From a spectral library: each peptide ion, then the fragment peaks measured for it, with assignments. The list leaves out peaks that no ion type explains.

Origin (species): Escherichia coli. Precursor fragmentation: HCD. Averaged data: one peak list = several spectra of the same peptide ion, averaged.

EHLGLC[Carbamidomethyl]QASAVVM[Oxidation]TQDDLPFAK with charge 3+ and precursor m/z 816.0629
101.071	10	Q immonium
102.055	8	a1
110.072	12	H immonium
120.081	15	F immonium
129.102	26	y1-H2O
130.086	15	y1-NH3
147.113	21	y1
218.150	22	y2
247.111	11	internal-VM[Oxidation]
249.095	10	b2-H2O
267.109	13	b2
365.220	7	y3
380.192	8	b3
455.218	11	b8^2+
462.272	100	y4
489.727	23	b9-H2O^2+
525.245	22	b10-H2O^2+
534.250	9	b10^2+
550.297	10	b5
575.359	15	y5
582.272	10	y10-H2O^2+
583.785	10	b11^2+
631.807	7	y11-H2O^2+
690.378	13	y6
710.330	10	b6
805.409	36	y7
810.071	8	parent-H2O^3+
810.394	27	parent-NH3^3+
838.389	12	b7
909.419	15	b8
916.451	11	y8-NH3
933.467	19	y8
978.450	12	b9-H2O
996.454	11	b9
1034.513	50	y9
1049.482	22	b10-H2O
1067.498	46	b10
1117.548	18	y10-CH4SO
1148.546	10	b11-H2O
1166.561	51	b11
1181.551	35	y10
1216.616	10	y11-CH4SO
1217.618	15	y11-CH4SO 13C
1265.625	17	b12
1280.626	18	y11
ID confidence: 99%